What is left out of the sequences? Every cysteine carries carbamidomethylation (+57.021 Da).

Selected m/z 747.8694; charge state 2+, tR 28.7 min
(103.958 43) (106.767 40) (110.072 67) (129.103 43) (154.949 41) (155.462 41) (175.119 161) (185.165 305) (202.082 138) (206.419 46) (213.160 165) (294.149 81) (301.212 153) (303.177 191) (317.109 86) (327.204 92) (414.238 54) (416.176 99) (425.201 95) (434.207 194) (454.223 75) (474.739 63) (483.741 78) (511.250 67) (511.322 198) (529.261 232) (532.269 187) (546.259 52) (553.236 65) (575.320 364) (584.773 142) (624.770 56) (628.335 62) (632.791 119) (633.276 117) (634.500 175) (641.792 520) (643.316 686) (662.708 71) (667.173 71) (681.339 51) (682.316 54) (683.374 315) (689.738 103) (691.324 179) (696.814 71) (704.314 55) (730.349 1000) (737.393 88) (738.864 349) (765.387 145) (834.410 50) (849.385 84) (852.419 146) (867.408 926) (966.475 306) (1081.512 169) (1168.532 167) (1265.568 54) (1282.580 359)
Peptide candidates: {"IVNSDVHSPNEQR": "near certain"}
Formula: C61H99N21O23; Calculated mass: 1493.7223 Da; Bond coverage: 12 of 12; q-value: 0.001; Protein: Endopeptidase PepO (pepO, D8DW82); Residues: 630-642; Precursor neutral mass: 1493.724 Da; Termini: one end was not made by the enzyme
Marked peaks:
| m/z | ion |
|---|---|
| 730.35 | y6 |
| 867.41 | y7 |
| 643.32 | y5 |
| 641.79 | y11^2 |
| 1282.58 | y11 |
| 738.86 | p-H2O^2 |
| 966.48 | y8 |
| 185.17 | a2 |
| 529.26 | b5 |
| 434.21 | y7^2 |
| 303.18 | y2 |
| 532.27 | b10^2 |
| 691.32 | y12^2 |
| 1081.51 | y9 |
| 1168.53 | y10 |
| 213.16 | b2 |
| 175.12 | y1 |
| 852.42 | b8 |
| 765.39 | b7 |
| 584.77 | y10^2 |
| 202.08 | int. NS |
| 632.79 | y11-H2O^2 |
| 633.28 | y11-NH3^2 |
| 416.18 | int. VNSD |
| 425.20 | y7-H2O^2 |
| 327.20 | b3 |
| 737.39 | a7 |
| 317.11 | int. NSD |
| 483.74 | y8^2 |
| 110.07 | imm(H) |
| 511.25 | b5-H2O |
| 474.74 | y8-H2O^2 |
| 628.34 | b6 |
| 1265.57 | y11-NH3 |
| 414.24 | b4 |
| 682.32 | y12-H2O^2 |
| 546.26 | y4 |
| 834.41 | b8-H2O |

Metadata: Organism of origin: Segatella baroniae B14. Recorded for this sample: strain: B14; material: cells; medium: M2-B. The proteins were cleaved with trypsin. Recorded with HCD fragmentation (instrument: Q Exactive HF).